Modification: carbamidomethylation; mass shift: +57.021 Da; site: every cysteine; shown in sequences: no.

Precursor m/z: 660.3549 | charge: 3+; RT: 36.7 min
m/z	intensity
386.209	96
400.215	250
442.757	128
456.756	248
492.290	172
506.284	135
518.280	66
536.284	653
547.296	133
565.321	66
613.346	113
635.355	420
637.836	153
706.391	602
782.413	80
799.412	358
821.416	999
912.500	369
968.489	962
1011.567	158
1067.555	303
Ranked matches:
- DALKHYALVFDAVYTPR	90%
Modified residues: none; Elemental formula: C93H139N23O25; Intensity explained: 88%; Organism: Arabidopsis thaliana; Residues whose order the peaks leave open: D1-A7, Y14-R17
Fragment annotation: 821.416 (y7); 968.489 (y8); 536.284 (y4); 706.391 (y6); 635.355 (y5); 912.500 (b8); 799.412 (b7); 1067.555 (y9); 400.215 (b7^2); 456.756 (b8^2); 1011.567 (b9); 506.284 (b9^2); 547.296 (b5-H2O); 518.280 (y4-H2O)

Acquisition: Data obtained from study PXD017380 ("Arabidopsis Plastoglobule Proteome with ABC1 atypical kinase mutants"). Sample from Arabidopsis thaliana. Sample details: strain: Col-0; time: 2.5 weeks growth; medium: soil, 16 hour photoperiod. The proteins underwent trypsin digestion. Tandem mass spectra were obtained on Q Exactive.